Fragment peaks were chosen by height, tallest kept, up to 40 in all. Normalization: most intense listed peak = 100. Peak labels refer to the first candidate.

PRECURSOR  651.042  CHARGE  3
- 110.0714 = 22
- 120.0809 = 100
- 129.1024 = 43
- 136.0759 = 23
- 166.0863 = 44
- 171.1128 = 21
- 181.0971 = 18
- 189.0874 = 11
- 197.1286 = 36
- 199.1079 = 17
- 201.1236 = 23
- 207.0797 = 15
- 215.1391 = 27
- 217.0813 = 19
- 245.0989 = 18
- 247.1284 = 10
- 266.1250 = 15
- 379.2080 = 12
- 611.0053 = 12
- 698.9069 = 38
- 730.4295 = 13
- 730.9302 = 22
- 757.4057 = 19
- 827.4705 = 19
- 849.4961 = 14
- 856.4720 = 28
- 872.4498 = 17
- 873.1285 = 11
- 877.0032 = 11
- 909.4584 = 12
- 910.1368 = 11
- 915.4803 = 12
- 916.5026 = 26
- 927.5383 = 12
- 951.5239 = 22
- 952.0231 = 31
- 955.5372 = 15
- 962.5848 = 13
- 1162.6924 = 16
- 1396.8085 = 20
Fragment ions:
849.4961	y7+
962.5848	y8+ +I
1162.6924	y10+ +SI
1396.8085	y12+ +PH
698.9069	y12++
827.4705	y15++ +ASV
877.0032	y16++ +V
927.5383	y17++ +T
199.1079	b2+ +PT
181.0971	b2-H2O+
171.1128	a2+
110.0714	imm. H
136.0759	imm. Y
Possible sequences:
- PTVASVPHSIINGYKRVL - fairly high
Molecular formula: C89H147N25O24
Monoisotopic mass: 1950.1051 Da
Explained intensity: 28%
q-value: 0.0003
Observed mass: 1950.104 Da

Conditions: The study covers Escherichia coli and Homo sapiens. The sample: strain: A549; material: cells. The peptides were measured without protease digestion. Tandem mass spectra were obtained on Orbitrap Exploris 480 by means of HCD fragmentation.